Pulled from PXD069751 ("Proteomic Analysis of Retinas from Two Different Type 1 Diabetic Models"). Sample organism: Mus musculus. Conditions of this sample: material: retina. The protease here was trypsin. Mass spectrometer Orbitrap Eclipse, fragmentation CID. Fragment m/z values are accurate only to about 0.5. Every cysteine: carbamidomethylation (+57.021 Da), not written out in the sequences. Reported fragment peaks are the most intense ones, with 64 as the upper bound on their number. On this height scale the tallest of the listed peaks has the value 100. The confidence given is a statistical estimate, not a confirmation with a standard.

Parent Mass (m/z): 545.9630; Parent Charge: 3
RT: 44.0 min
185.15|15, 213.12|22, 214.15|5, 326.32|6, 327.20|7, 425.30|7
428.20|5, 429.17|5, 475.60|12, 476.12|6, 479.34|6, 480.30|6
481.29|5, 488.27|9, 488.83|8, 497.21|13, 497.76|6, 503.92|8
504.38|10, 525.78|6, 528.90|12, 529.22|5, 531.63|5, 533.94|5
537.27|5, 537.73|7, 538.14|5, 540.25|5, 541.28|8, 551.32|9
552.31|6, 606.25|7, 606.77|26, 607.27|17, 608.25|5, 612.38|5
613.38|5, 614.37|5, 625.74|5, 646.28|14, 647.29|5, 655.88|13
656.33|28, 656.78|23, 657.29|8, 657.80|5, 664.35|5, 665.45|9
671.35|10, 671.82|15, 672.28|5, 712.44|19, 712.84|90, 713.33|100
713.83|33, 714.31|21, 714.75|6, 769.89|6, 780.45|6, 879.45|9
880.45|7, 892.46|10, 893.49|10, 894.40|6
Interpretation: YYPINESLASLPLR
How sure: tentative, 40%
Could also be: VLLVIDEPHTDWAK, speculative, 20%
More than one sequence is compatible with the scan.
Neutral mass: 1634.867 Da
Peak assignments, taking the likeliest candidate: y6 (656.33) | y11++ (606.77) | y12++ (655.88) | y10-H2O++ (541.28) | b2 (327.20) | b6 (780.45) | y4-H2O (480.30) | b4 (537.27)